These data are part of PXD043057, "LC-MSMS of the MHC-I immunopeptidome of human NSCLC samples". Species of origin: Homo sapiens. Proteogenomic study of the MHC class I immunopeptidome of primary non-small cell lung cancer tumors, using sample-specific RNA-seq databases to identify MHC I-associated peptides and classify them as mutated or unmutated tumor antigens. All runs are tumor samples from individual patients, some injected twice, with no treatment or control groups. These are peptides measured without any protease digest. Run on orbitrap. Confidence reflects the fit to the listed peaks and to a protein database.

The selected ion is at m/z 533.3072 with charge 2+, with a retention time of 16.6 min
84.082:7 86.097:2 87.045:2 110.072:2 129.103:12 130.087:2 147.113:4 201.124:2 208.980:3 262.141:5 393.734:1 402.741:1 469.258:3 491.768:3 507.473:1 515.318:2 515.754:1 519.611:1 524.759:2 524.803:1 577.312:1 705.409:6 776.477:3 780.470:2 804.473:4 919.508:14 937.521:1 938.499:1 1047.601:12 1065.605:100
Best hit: YRTGVKVDK
Conf.: high
Mods: none | Chemical formula: C47H80N14O14 | Theoretical neutral mass: 1064.5978 Da | Intensity explained: 79% | Cleavages seen: 4 of 8 | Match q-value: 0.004 | Observed mass: 1064.600 Da
Peak identities:
84.082 7 imm. K-NH3
86.097 2 unknown
87.045 2 unknown
110.072 2 unknown
129.103 12 y1-H2O
130.087 2 y1-NH3
147.113 4 y1
201.124 2 unknown
208.980 3 unknown
262.141 5 y2
393.734 1 b7-H2O^2
402.741 1 b7^2
469.258 3 unknown
491.768 3 unknown
507.473 1 unknown
515.318 2 unknown
515.754 1 unknown
519.611 1 unknown
524.759 2 unknown
524.803 1 unknown
577.312 1 b5
705.409 6 b6
776.477 3 a7
780.470 2 unknown
804.473 4 b7
919.508 14 b8
937.521 1 unknown
938.499 1 unknown
1047.601 12 unknown
1065.605 100 parent